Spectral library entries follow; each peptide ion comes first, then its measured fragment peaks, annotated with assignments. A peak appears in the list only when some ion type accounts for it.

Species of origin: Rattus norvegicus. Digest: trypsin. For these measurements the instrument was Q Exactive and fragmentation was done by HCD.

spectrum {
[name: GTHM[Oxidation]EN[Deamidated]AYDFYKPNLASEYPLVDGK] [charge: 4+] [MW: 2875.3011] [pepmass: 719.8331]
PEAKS
1402.70, 8% "y13"
1183.41, 8% "b10"
1051.49, 11% "y18-NH3++"
1036.35, 16% "b9"
1007.50, 29% "y9"
843.33, 9% "b14++"
791.43, 31% "y7"
758.28, 22% "b7"
628.37, 100% "y6"
610.34, 10% "y6-H2O"
572.21, 10% "b5"
531.30, 14% "y5"
495.25, 13% "y9-H2O++"
425.24, 27% "internal PLVD"
418.23, 17% "y4"
396.22, 13% "y7++"
328.19, 28% "internal LVD"
325.18, 15% "internal PNL"
319.16, 25% "y3"
314.68, 13% "y6++"
310.21, 8% "internal PLV"
299.17, 10% "internal NLA"
296.13, 8% "b3"
204.13, 21% "y2"
187.11, 8% "y2-NH3"
186.12, 11% "y2-H2O"
147.11, 22% "y1"
}
Reliability: 95%